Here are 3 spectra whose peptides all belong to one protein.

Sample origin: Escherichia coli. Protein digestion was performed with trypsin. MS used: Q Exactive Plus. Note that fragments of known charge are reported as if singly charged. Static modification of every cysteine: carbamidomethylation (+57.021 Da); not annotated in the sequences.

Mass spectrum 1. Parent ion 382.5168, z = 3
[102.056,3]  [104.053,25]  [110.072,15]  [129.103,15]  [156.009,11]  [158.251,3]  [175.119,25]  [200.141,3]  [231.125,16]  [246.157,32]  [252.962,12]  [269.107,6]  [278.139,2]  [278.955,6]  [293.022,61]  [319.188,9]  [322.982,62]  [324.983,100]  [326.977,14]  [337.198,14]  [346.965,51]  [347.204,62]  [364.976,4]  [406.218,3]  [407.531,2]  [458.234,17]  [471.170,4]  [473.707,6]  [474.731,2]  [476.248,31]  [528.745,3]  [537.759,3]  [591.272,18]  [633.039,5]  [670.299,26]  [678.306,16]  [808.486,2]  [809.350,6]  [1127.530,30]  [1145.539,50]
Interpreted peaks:
mz,ion
175.12,y1+ +R
246.16,y2+ +A
347.20,y3+ +T
476.25,y4+ +E
591.27,y5+ +D
678.31,y6+ +S
809.35,y7+ +M
473.71,y8++ +H
537.76,y9++ +K
200.14,b2+ +AK
337.20,b3+ +H
278.14,b5++ +MS
670.30,b6+ +D
458.23,y4-H2O+
528.75,y9-H2O++
319.19,b3-H2O+
1145.54,precursor+
269.11,int HM
471.17,int HMSD
102.06,imm. E
104.05,imm. M
110.07,imm. H
Putative IDs: {"AKHMSDETAR": "99%"}

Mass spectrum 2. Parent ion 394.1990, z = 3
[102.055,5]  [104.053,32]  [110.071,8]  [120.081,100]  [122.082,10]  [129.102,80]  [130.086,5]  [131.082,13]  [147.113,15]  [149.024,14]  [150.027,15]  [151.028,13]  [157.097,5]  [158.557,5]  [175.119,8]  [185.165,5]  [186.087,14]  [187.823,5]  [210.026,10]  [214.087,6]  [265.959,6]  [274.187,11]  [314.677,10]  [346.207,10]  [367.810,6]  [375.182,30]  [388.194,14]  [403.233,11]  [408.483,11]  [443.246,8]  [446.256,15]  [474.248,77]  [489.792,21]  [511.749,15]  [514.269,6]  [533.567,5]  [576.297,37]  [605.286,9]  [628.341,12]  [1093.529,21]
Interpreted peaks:
mz,ion
147.11,y1+ +K
346.21,y3+ +AQ
576.30,y5+ +TE
375.18,b3+ +RSM
474.25,b4+ +V
605.29,b5+ +M
129.10,y1-H2O+
130.09,y1-NH3+
446.26,a4+
388.19,precursor-H2O+++
102.06,imm. E
104.05,imm. M
Putative IDs: {"RSMVMTEAQK": "99%"}

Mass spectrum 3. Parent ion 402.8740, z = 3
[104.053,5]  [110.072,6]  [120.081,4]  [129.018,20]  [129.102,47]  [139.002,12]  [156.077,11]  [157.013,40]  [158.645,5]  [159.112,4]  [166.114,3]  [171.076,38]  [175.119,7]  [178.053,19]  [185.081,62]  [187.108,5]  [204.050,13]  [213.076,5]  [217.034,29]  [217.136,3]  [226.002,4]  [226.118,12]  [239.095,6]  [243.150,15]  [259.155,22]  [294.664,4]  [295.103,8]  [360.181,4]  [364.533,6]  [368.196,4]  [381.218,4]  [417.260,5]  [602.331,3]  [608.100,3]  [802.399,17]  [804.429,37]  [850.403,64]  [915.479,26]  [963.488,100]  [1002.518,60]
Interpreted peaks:
mz,ion
175.12,y1+ +R
166.11,y2++ +R
294.66,y5++ +GAE
360.18,y6++ +M
850.40,y7+ +M
963.49,y8+ +I
364.53,y9+++ +K
226.12,b2-H2O+
104.05,imm. M
Putative IDs: {"DKIMMGAERR": "99%"}

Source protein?
ATP-dependent zinc metalloprotease FtsH (ftsH, Q8X9L0).

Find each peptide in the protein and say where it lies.
DKIMMGAERR (390-399), RSMVMTEAQK (399-408), AKHMSDETAR (534-543).

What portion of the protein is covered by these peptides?
They account for 29 of the protein's 644 residues (5%).